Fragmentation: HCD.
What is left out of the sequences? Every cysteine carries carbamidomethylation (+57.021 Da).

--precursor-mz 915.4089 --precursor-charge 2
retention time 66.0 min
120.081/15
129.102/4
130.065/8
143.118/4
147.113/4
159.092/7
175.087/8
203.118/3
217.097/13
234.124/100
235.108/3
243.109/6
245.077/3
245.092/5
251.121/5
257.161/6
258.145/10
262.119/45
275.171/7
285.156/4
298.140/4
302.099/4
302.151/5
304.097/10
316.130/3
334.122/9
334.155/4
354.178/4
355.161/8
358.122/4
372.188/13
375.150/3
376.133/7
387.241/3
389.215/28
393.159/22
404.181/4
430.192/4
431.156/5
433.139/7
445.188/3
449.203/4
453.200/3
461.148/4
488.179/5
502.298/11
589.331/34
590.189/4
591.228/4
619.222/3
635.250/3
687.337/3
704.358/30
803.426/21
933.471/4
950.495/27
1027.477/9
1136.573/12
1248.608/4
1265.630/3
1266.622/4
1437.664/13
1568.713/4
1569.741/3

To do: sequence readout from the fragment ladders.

Precursor record: m/z 915.4089 | charge 2+ | neutral mass 1828.803 Da.

y series, read from the C-terminus, beginning at water plus a proton (19.018):
y1 147.113: +128.095 = K
y2 275.171: +128.058 = Q
y3 389.215: +114.044 = N
y4 502.298: +113.083 = L/I
y5 589.331: +87.033 = S
y6 704.358: +115.027 = D
y7 803.426: +99.068 = V
y8 950.495: +147.069 = F
y9 1136.573: +186.078 = W
y(n) 1437.664: +301.091 = a gap that may be D + W (this step gives no order)
y(n) 1568.713: +131.049 = M
Subtract the last y ion from the whole peptide (MH+): 261.10 = a gap that may be C(+57.02) + T, or F + N, or M(+15.99) + N (this step gives no order)

Stepping through the b ions from the N-terminus, beginning from a proton (1.007):
b2 262.119: +261.112 = a gap that may be F + N (this step gives no order)
b3 393.159: +131.040 = M

Combined: {261.112}M{301.091}WFVDSLNQK. These steps give only the mass of each gap. Each L may be isoleucine.

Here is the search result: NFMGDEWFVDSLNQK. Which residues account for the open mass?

Gap 261.112 -> NF (261.111)
Gap 301.091 -> GDE (301.091)
Its calculated mass is 1828.809 Da, and the precursor gives 1828.803.

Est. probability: 99%
Identified fragments: 120.08 imm F; 129.10 y1-H2O; 147.11 y1; 159.09 imm W; 234.12 a2; 243.11 int. NQ; 245.08 int. DE; 245.09 b2-NH3; 257.16 y2-H2O; 258.15 y2-NH3; 262.12 b2; 275.17 y2; 302.10 int. GDE; 304.10 int. MGD; 316.13 int. EW; 334.16 int. WF; 372.19 y3-NH3; 375.15 b3-H2O; 376.13 b3-NH3; 389.22 y3; 393.16 b3; 430.19 int. DSLN; 431.16 int. DEW; 433.14 int. MGDE; 449.20 int. FVDS; 488.18 int. GDEW; 502.30 y4; 589.33 y5; 687.34 y6-NH3; 704.36 y6; 803.43 y7; 933.47 y8-NH3; 950.50 y8; 1136.57 y9; 1437.66 y12; 1568.71 y13